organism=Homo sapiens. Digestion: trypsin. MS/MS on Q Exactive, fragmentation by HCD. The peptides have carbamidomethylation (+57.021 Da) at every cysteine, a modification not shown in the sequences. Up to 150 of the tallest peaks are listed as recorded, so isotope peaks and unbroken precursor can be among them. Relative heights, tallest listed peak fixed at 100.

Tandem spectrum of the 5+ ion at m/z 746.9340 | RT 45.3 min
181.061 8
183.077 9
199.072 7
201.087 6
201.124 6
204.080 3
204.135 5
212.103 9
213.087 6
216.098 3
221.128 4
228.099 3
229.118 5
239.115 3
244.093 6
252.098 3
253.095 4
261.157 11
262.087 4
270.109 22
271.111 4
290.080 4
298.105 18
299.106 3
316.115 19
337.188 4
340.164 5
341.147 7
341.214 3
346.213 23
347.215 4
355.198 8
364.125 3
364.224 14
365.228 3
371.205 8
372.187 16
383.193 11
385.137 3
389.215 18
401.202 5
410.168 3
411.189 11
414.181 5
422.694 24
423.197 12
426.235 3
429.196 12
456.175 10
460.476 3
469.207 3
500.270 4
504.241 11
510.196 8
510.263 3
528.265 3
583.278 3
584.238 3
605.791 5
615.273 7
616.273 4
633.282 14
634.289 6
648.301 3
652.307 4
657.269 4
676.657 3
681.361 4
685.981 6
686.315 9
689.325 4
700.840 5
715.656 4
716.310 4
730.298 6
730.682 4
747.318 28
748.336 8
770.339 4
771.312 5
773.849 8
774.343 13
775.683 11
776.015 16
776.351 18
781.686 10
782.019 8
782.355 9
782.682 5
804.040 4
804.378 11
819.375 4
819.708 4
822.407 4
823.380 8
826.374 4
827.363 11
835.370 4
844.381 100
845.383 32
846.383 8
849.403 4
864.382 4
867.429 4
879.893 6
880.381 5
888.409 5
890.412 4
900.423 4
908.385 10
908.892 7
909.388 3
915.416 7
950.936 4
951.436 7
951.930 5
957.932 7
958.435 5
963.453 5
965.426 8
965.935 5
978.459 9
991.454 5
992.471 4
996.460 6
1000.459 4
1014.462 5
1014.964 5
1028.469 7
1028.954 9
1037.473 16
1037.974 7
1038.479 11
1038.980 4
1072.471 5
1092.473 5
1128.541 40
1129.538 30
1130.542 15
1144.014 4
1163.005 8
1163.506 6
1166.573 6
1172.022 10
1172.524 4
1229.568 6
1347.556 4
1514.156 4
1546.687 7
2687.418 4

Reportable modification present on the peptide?
Negative.

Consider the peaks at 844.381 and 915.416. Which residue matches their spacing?
Peak-to-peak difference 71.035; matches alanine (A), residue mass 71.037.

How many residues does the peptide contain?
The peptide has 35 residues.

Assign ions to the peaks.
204.135 = y2 +GK, 261.157 = y3 +G, 389.215 = y4 +Q, 504.241 = y5 +D, 633.282 = y6 +E, 844.381 = y8 +PN, 422.694 = y8++, 915.416 = y9 +A, 201.087 = b2 +EA, 316.115 = b3 +D, 429.196 = b4 +L, 528.265 = b5 +V, 867.429 = b8 +TTH, 996.460 = b9 +E, 1166.573 = b11 +LG, 652.307 = b12++ +H, 1037.473 = b19++, 1172.022 = b22++ +PDG, 781.686 = b22+++, 819.375 = b23+++ +L, 371.205 = y4-H2O, 372.187 = y4-NH3, 615.273 = y6-H2O, 730.298 = y7-NH3, 826.374 = y8-H2O, 827.363 = y8-NH3, 414.181 = y8-NH3++, 183.077 = b2-H2O, 298.105 = b3-H2O, 411.189 = b4-H2O, 510.263 = b5-H2O, 849.403 = b8-H2O, 978.459 = b9-H2O, 700.840 = b13-NH3++, 1028.469 = b19-H2O++, 1028.954 = b19-NH3++, 1163.005 = b22-H2O++, 401.202 = a4, 500.270 = a5, 201.124 = internal VT, 212.103 = internal PN, 213.087 = internal DP, 216.098 = internal NE-CO, 229.118 = internal DL, 239.115 = internal TH, 244.093 = internal NE, 253.095 = internal HD, 262.087 = internal EC-CO, 270.109 = internal PDG, 290.080 = internal EC, 340.164 = internal TTH, 341.147 = internal PNE, 383.193 = internal PDGL, 385.137 = internal DPDG, 456.175 = internal PNED, 469.207 = internal TTHE, 271.111 = internal PDG iso1, 299.106 = b3-H2O iso1, 423.197 = y8++ iso1, 616.273 = y6-H2O iso1, 634.289 = y6 iso1, 782.019 = b22+++ iso1, 782.355 = b22+++ iso2, 819.708 = b23+++ iso1, 845.383 = y8 iso1, 846.383 = y8 iso2, 1037.974 = b19++ iso1, 1038.479 = b19++ iso2, 1038.980 = b19++ iso3, 1163.506 = b22-H2O++ iso1, 1172.524 = b22++ iso1

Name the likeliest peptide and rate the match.
EADLVTTHELGHNFGAEHDPDGLAECAPNEDQGGK (confidence 0.99)

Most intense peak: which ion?
Peak m/z 844.381 -> y8: the last 8 residues (PNEDQGGK), charge 1+.